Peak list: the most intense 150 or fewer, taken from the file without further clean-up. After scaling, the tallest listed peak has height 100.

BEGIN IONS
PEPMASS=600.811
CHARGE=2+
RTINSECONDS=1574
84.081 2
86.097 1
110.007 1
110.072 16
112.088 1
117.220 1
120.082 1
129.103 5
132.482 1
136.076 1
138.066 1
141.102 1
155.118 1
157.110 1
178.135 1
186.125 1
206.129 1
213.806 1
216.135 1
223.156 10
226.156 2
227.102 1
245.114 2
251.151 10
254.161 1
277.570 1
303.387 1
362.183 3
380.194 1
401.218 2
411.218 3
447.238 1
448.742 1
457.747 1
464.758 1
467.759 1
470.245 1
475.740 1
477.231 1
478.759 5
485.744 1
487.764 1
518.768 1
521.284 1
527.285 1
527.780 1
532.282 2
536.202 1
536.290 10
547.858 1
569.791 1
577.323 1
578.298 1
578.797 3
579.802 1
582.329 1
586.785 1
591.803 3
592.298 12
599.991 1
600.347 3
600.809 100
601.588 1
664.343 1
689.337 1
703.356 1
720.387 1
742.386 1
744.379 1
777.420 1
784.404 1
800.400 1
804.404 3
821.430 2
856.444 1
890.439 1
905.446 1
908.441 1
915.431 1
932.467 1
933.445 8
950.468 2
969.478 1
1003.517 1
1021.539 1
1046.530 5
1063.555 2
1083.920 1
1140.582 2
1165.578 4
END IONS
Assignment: HLETYRRPE (very high)
Calculated mass: 1199.6047 Da
Protein match: Cytochrome c oxidase subunit 8A, mitochondrial (COX8A, P10176)
Position in protein: 61-69
Precursor neutral mass: 1199.607 Da
Identified fragments: immonium L/I 86.097, immonium H 110.072, immonium R-NH3 112.088, immonium Y 136.076, a2 223.156, y2-H2O 227.102, y2 245.114, b2 251.151, RP internal 254.161, b3-H2O 362.183, b3 380.194, y3 401.218, y6++ 411.218, b7-NH3++ 470.245, y7++ 475.740, b7++ 478.759, b8-NH3++ 518.768, b8++ 527.285, y8++ 532.282, TYRR internal 577.323, parent-H2O++ 591.803, parent-NH3++ 592.298, parent++ 600.809, y5-NH3 703.356, y5 720.387, b6 800.400, y6-NH3 804.404, y6 821.430, y7-H2O 932.467, y7-NH3 933.445, y7 950.468, y8-NH3 1046.530, y8 1063.555

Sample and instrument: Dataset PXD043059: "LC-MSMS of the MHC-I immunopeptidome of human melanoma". The sample analysed here came from Homo sapiens. Recorded for this sample: extract: MHC class I immunoprecipitated peptides. The samples were not digested with a protease. Instrument for these spectra: orbitrap.